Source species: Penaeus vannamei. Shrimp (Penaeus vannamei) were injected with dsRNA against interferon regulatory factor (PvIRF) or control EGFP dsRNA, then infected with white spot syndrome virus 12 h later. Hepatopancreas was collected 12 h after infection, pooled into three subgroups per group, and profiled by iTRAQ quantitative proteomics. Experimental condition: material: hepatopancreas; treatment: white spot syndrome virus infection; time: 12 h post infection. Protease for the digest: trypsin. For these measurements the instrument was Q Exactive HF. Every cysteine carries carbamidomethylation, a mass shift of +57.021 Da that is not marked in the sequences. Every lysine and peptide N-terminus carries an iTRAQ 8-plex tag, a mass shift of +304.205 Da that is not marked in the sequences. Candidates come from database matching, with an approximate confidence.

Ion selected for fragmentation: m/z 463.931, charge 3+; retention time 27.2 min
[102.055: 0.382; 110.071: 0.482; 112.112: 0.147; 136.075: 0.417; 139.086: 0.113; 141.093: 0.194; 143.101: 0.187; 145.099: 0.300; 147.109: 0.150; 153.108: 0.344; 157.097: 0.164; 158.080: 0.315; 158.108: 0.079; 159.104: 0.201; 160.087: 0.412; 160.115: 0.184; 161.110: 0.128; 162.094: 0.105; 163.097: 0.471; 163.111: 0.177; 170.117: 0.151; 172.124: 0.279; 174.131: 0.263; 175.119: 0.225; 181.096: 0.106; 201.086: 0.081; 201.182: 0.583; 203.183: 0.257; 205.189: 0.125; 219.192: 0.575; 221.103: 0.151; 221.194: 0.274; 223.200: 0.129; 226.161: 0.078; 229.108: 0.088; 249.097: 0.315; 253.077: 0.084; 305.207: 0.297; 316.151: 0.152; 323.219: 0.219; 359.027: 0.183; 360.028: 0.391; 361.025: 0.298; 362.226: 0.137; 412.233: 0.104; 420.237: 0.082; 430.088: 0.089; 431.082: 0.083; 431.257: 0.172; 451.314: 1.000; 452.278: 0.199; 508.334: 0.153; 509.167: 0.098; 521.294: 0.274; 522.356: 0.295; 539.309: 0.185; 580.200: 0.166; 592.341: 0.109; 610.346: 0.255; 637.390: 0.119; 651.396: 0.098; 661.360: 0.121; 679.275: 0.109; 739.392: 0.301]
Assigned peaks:
y1	451.31
y1++	226.16
y2	522.36
y3	651.40
b1	452.28
b2	539.31
b3	610.35
b4	739.39
b2-H2O	521.29
b3-H2O	592.34
Imm-E	102.06
First choice: FSAEEAK
ID confidence: near certain, 98%
Also possible: none in contention
Intensity explained: 22%
Backbone bonds with an ion: 6 of 6
Source protein: Pre-mRNA-processing-splicing factor 8 (C7M84_019364, A0A3R7NNY0)
Protein's organism: Penaeus vannamei
Measured neutral mass: 1388.771 Da
Order not fixed by the main ion series: none